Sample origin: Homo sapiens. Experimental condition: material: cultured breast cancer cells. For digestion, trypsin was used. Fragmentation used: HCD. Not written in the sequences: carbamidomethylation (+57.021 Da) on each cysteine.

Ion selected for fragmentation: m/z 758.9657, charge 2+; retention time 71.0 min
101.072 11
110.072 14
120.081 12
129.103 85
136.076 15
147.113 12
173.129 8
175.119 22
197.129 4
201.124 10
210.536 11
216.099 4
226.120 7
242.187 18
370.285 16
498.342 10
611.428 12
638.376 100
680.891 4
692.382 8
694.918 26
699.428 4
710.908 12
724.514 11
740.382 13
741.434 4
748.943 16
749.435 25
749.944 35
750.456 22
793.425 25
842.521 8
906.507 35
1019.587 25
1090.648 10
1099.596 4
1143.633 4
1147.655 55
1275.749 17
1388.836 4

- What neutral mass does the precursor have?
  1515.917 Da. Working: subtract the proton mass 1.00728 from the m/z, then multiply by 2.

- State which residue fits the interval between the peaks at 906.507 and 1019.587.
  Delta = 113.080; match: leucine or isoleucine (L/I) (residue mass 113.084).

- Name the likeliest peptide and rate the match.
  - KLKGAILTTMLATR 99%

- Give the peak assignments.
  {"y1 +R": 175.119, "y6": 692.382, "y7 +T": 793.425, "y8 +L": 906.507, "y9 +I": 1019.587, "y10 +A": 1090.648, "y11 +G": 1147.655, "y12 +K": 1275.749, "y12(2+)": 638.376, "y13 +L": 1388.836, "y13(2+)": 694.918, "b2 +KL": 242.187, "b3 +K": 370.285, "b5 +GA": 498.342, "b6 +I": 611.428, "b7 +L": 724.514, "prec-NH3(2+)": 750.456}

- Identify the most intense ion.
  The peak at m/z 638.376 is assigned to y12(2+), which represents the last 12 residues (KGAILTTMLATR), charge 2+.

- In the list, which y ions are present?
  y1, y6, y7, y8, y9, y10, y11, y12 and y13.